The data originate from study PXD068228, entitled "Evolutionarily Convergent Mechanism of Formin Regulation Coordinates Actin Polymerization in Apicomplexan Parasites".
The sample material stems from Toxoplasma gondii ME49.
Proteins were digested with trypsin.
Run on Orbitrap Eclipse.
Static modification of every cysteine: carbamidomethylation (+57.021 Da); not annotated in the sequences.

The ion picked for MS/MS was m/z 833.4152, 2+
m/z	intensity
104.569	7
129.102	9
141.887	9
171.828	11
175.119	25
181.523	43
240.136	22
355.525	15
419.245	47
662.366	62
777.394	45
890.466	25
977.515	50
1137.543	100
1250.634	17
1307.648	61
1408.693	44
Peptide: GTVTGLCSIDGSVPFR
Est. probability: 0.99
Modifications: only the fixed ones; Monoisotopic mass: 1664.8192 Da; Precursor mass error: -2.0 ppm; Share of listed intensity explained: 84%; Bond coverage: 10 of 15; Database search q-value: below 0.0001; Source protein: XRN 5'-3' exonuclease N-terminus protein (TGME49_242830, A0A125YXQ5)
Assigned peaks: 175.119 -> y(1); 419.245 -> y(3); 662.366 -> y(6); 777.394 -> y(7); 890.466 -> y(8); 977.515 -> y(9); 1137.543 -> y(10); 1250.634 -> y(11); 1307.648 -> y(12); 1408.693 -> y(13); 240.136 -> b(3)-H2O